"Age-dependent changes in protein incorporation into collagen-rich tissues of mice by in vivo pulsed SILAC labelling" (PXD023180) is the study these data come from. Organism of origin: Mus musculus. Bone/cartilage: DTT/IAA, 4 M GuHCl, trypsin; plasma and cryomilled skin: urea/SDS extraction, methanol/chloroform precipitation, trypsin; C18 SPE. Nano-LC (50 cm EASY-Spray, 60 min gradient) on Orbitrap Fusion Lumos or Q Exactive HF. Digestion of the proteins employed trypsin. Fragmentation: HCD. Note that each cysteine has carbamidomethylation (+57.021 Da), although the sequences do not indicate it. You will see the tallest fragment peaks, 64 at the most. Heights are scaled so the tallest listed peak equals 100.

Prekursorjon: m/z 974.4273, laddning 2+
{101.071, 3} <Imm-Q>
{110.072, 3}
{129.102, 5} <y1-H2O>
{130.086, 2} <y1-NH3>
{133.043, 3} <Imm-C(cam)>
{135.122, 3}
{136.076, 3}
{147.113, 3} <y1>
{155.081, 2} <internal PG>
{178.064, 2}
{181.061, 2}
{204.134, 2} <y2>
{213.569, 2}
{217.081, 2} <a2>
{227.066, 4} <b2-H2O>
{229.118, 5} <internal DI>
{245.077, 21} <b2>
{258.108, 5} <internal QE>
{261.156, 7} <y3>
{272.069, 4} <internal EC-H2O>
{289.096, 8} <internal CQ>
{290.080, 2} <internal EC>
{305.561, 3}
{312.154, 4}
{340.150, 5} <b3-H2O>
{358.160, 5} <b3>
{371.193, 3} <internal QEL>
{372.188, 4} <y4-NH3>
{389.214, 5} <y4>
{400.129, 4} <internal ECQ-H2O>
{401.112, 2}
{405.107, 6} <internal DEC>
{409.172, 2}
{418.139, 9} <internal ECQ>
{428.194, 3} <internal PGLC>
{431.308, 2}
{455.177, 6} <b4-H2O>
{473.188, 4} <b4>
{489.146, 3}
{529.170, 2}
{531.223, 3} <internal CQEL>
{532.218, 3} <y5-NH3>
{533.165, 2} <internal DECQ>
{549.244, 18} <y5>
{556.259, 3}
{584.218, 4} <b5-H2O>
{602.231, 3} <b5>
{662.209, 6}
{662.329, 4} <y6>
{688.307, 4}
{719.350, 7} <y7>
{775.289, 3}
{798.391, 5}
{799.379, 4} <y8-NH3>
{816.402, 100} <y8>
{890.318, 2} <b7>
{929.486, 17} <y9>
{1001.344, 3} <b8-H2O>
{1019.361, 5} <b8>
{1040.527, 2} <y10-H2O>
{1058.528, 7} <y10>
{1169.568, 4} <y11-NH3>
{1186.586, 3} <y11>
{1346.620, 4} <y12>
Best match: EDIDECQELPGLCQGGK
How sure: 0.99
Modifications: only the fixed ones; Molecular formula: C78H126N22O32S2; Bonds covered: 15 of 16; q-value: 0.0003; From protein: Fibrillin-1 (Fbn1, Q61554); Residues: 1607-1623; Stretches of unproven order: E1-D2